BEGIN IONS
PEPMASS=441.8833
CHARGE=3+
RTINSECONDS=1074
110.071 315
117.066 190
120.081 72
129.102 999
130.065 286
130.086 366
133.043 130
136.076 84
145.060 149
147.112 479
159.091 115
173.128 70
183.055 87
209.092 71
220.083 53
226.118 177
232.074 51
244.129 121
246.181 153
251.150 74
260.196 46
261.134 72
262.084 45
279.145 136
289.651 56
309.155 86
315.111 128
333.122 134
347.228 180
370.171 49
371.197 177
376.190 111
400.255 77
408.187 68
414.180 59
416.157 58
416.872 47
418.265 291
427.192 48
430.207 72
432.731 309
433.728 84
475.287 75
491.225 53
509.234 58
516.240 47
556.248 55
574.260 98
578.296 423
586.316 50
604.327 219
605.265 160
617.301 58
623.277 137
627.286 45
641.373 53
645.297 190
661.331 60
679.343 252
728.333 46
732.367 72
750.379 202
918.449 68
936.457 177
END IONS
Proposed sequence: GSDKWATC(cam)ATVK - 99%
Mods: carbamidomethylation on C8; Calculated mass: 1322.6289 Da; Error: -0.6 ppm; Share of listed intensity explained: 62%; Cleavages seen: 9 of 11; Protein: Titin (TTN, Q8WZ42); Residues: 23018-23029; Species: Homo sapiens; Precursor neutral mass: 1322.628 Da
Labelled peaks:
m/z 129.102: y1-18
m/z 147.112: y1
m/z 578.296: y5
m/z 130.086: y1-17
m/z 418.265: y4
m/z 679.343: y6
m/z 750.379: y7
m/z 645.297: b6
m/z 117.066: a2
m/z 347.228: y3
m/z 936.457: y8
m/z 246.181: y2
m/z 145.060: b2
m/z 333.122: int ATC(cam)
m/z 133.043: C(cam) immonium
m/z 315.111: int ATC(cam)-18
m/z 244.129: int DK
m/z 159.091: W immonium
m/z 574.260: b5
m/z 400.255: y4-18
m/z 430.207: int DKW
m/z 732.367: y7-18
m/z 918.449: y8-18
m/z 661.331: y6-18
m/z 617.301: a6
m/z 289.651: y5^2
m/z 556.248: b5-18
m/z 232.074: int C(cam)A
m/z 370.171: b4-18
m/z 728.333: b7-18
m/z 262.084: int TC(cam)
m/z 627.286: b6-18

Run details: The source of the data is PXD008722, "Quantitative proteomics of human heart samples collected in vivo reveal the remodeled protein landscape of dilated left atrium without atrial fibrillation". Taxon: Homo sapiens. Sample details: material: right atrium biopsy; clinical group: mitral valve regurgitation; fraction: 3. The proteins were cleaved with trypsin. Fragmentation was carried out by HCD, with Q Exactive as the instrument.